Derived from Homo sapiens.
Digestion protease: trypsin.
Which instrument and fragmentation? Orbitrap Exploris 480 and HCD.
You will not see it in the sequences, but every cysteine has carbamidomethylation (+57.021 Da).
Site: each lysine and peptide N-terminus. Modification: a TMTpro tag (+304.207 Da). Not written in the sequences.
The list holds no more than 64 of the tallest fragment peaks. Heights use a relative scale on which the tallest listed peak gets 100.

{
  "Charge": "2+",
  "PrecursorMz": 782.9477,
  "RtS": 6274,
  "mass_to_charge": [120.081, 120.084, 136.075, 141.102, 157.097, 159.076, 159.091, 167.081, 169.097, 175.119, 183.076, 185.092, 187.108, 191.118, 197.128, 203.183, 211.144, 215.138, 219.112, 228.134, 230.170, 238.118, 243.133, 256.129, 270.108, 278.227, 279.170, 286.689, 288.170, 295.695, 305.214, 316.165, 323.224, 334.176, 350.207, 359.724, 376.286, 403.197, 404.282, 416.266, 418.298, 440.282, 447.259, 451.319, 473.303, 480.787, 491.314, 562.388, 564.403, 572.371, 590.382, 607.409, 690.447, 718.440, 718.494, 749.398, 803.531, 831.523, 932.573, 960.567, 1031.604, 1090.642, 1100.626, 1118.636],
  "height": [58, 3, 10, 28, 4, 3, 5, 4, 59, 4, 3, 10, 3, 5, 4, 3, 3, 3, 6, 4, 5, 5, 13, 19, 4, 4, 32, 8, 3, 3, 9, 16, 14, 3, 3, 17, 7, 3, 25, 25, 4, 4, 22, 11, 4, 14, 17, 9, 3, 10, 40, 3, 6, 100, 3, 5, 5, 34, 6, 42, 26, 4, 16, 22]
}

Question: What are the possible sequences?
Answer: VSVQLEASPAFL
Posterior probability: 99%

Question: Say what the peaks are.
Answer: 279.170 [y2 +FL] | 350.207 [y3 +A] | 447.259 [y4 +P] | 404.282 [b1 +V] | 491.314 [b2 +S] | 590.382 [b3 +V] | 718.440 [b4 +Q] | 831.523 [b5 +L] | 960.567 [b6 +E] | 1031.604 [b7 +A] | 1118.636 [b8 +S] | 473.303 [b2-H2O] | 572.371 [b3-H2O] | 1100.626 [b8-H2O] | 376.286 [a1] | 562.388 [a3] | 690.447 [a4] | 803.531 [a5] | 932.573 [a6] | 1090.642 [a8] | 141.102 [int. PA-CO] | 157.097 [int. SP-CO] | 159.076 [int. AS] | 167.081 [int. SP-H2O] | 169.097 [int. PA] | 185.092 [int. SP] | 187.108 [int. SV] | 191.118 [int. AF-CO] | 215.138 [int. LE-CO] | 219.112 [int. AF] | 228.134 [int. VQ] | 238.118 [int. ASP-H2O] | 243.133 [int. LE] | 256.129 [int. ASP] | 316.165 [int. PAF] | 403.197 [int. SPAF] | 120.081 [F immonium] | 305.214 [whole tag]

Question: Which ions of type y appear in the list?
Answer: y2, y3 and y4.

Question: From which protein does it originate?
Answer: Alpha-2-macroglobulin (A2M, P01023), residues 824 to 835; the same sequence is also encoded elsewhere (other genes: 1).

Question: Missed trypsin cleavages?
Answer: It has none.

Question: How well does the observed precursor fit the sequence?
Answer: The calculated m/z equals 782.9489; accordingly, the error equals -1.6 ppm.